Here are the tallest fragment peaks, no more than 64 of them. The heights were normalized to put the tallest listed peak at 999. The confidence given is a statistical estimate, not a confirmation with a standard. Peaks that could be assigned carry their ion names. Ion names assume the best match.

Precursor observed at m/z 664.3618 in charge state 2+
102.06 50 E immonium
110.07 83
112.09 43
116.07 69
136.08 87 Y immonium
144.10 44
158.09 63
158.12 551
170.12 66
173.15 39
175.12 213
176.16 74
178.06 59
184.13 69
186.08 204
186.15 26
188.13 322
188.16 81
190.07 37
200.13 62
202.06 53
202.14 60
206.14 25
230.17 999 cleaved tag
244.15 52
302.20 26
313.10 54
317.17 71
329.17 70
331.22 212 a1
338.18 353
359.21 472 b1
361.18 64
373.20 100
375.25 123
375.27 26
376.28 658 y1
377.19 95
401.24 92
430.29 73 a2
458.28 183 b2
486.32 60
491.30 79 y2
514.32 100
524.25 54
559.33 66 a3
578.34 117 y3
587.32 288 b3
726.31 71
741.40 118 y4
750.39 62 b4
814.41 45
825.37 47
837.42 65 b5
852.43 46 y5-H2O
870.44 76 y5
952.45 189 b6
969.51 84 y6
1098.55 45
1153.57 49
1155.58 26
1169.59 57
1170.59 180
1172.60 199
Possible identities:
#1 [+229.1629]-EVEYSDK[+229.1629], firm
Monoisotopic mass: 1326.7073 Da
Bonds covered: 6 of 6
Protein: Ephrin type-B receptor 4 (Ephb4, P54761)
Position in protein: 571-577
Organism: Mus musculus
Stretches of unproven order: none

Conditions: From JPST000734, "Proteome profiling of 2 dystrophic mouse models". Biological source: Mus musculus. Recorded for this sample: strain: C57BL/6 background; material: tibialis anterior muscle; health: mixed: healthy and Duchenne muscular dystrophy models; time: 16 weeks of age; multiplexed genotypes: wild type, mdx, mdx52 (3 mice each); fraction: IEF fraction 26. Protease: trypsin. MS2 spectra: HCD, acquired on Q Exactive.